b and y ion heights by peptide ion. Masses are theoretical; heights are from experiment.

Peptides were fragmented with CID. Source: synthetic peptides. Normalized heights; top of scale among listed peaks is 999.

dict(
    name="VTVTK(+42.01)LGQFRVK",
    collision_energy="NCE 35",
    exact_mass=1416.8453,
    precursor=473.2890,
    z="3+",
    mz=[201.123, 367.719, 424.261, 509.314, 559.838, 609.372, 659.896],
    intensity=[70, 10, 10, 20, 120, 999, 190],
    label=["b2", "y6++", "y7++", "y8++", "y9++", "y10++", "y11++"]
)

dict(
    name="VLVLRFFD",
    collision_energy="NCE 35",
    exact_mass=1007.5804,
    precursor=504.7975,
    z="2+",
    mz=[213.160, 281.113, 312.228, 398.721, 425.312, 428.182, 438.279, 455.263, 581.413, 584.283, 697.367, 728.482, 796.435, 875.550, 909.519],
    intensity=[330, 60, 130, 160, 180, 60, 450, 60, 80, 120, 340, 90, 999, 110, 30],
    label=["b2", "y2", "b3", "y6++", "b4", "y3", "b7++", "y7++", "b5", "y4", "y5", "b6", "y6", "b7", "y7"]
)

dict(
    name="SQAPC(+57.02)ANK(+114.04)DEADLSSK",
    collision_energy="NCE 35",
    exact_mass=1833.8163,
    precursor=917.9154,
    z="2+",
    mz=[287.135, 321.177, 434.261, 549.288, 615.255, 620.325, 726.325, 729.298, 749.368, 757.831, 774.852, 801.347, 810.370, 864.395, 971.436, 1086.463, 1106.532, 1215.506, 1220.575, 1286.543, 1291.612, 1401.570, 1451.643, 1514.654, 1548.696, 1601.686, 1619.733],
    intensity=[10, 20, 60, 30, 10, 30, 20, 10, 50, 10, 999, 50, 420, 60, 20, 30, 40, 20, 50, 20, 40, 40, 10, 30, 70, 10, 10],
    label=["b3", "y3", "y4", "y5", "b6", "y6", "y12++", "b7", "y7", "b13++", "y13++", "b14++", "y14++", "y8", "b8", "b9", "y9", "b10", "y10", "b11", "y11", "b12", "y12", "b13", "y13", "b14", "y14"]
)

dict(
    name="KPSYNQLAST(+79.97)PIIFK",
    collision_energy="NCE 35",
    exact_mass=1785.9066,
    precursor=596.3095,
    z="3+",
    mz=[226.155, 238.629, 260.678, 294.181, 295.650, 309.205, 313.187, 359.680, 399.712, 407.265, 416.222, 443.228, 451.740, 476.250, 478.746, 495.256, 520.349, 535.288, 585.763, 590.293, 617.402, 634.290, 656.339, 690.832, 718.352, 737.871, 747.374, 781.387, 798.416, 820.908, 829.913, 831.436, 885.448, 902.473, 956.485, 989.505, 1069.569],
    intensity=[140, 20, 90, 230, 100, 20, 60, 310, 100, 430, 609, 749, 500, 90, 719, 200, 160, 320, 180, 130, 500, 30, 60, 150, 639, 80, 220, 80, 200, 440, 90, 410, 999, 250, 929, 30, 100],
    label=["b2", "b4++", "y4++", "y2", "b5++", "y5++", "b3", "b6++", "y6++", "y3", "b7++", "y7++", "b8++", "b4", "y8++", "b9++", "y4", "y9++", "b10++", "b5", "y5", "b11++", "y11++", "b12++", "b6", "y12++", "b13++", "y13++", "y6", "b14++", "y14++", "b7", "y7", "b8", "y8", "b9", "y9"]
)

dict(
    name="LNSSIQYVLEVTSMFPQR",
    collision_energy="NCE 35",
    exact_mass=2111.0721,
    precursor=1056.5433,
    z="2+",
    mz=[400.230, 515.282, 547.299, 643.341, 678.339, 765.371, 799.406, 806.404, 866.419, 905.473, 965.487, 1018.557, 1094.530, 1147.599, 1207.614, 1246.668, 1306.682, 1347.715, 1434.747, 1469.746, 1565.788, 1597.804, 1710.888, 1712.856, 1937.968],
    intensity=[639, 30, 999, 40, 260, 789, 20, 60, 769, 140, 380, 110, 470, 130, 500, 250, 260, 260, 60, 240, 270, 170, 20, 450, 30],
    label=["y3", "b5", "y4", "b6", "y5", "y6", "y13++", "b7", "y7", "b8", "y8", "b9", "y9", "b10", "y10", "b11", "y11", "b12", "b13", "y12", "b14", "y13", "y14", "b15", "b17"]
)

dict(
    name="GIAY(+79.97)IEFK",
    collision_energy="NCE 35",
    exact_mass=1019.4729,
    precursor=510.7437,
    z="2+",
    mz=[171.113, 242.150, 294.181, 423.224, 425.691, 485.180, 536.308, 598.264, 727.306, 779.338, 850.375, 874.375],
    intensity=[110, 40, 80, 20, 180, 70, 90, 20, 70, 160, 999, 40],
    label=["b2", "b3", "y2", "y3", "y6++", "b4", "y4", "b5", "b6", "y5", "y6", "b7"]
)